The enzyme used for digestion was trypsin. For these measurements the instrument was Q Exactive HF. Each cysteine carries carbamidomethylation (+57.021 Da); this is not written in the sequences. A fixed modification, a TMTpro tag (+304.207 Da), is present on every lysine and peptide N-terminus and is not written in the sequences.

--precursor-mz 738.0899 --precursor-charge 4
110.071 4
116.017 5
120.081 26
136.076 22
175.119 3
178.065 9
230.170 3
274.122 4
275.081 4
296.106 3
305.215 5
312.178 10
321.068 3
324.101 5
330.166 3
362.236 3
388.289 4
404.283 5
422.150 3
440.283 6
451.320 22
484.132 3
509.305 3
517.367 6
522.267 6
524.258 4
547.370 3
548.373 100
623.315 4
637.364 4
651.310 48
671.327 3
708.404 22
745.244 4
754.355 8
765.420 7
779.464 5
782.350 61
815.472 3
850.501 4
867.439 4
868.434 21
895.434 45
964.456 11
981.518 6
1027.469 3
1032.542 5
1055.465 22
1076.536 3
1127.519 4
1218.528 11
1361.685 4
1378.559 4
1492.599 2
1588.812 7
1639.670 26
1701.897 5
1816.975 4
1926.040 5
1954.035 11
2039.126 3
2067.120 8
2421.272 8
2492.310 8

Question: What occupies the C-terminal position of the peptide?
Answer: Lysine, K.

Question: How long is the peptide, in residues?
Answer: It contains 18 residues.

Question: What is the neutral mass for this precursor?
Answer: Taking the proton mass 1.00728 off the m/z and then multiplying by 4 gives 2948.330 Da.

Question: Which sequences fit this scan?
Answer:
* GCEMICYCNFSELLCCPK (0.99)

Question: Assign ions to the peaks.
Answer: 548.373: y2, 782.350: b4, 651.310: b3, 895.434: b5, 1639.670: b10, 120.081: imm F, 136.076: imm Y, 708.404: y3, 451.320: y1, 1055.465: b6, 868.434: y4, 1218.528: b7, 754.355: a4, 981.518: y5, 522.267: b2, 305.215: cleaved tag, 324.101: CY internal, 275.081: CN internal, 274.122: IC internal, 1378.559: b8, 623.315: a3, 867.439: a5, 296.106: CY-CO internal, 362.236: b1, 321.068: CC internal, 422.150: CNF internal, 1027.469: a6, 484.132: CYC internal, 330.166: SEL internal, 1492.599: b9

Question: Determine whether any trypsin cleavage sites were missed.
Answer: It has none.

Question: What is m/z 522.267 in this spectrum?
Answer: Ion b2 is the peak at m/z 522.267: the first 2 residues (GC), charge 1+.

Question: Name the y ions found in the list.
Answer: y1, y2, y3, y4 and y5.

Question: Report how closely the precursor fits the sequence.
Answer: Theory gives m/z 738.0902; the error is then -0.5 ppm.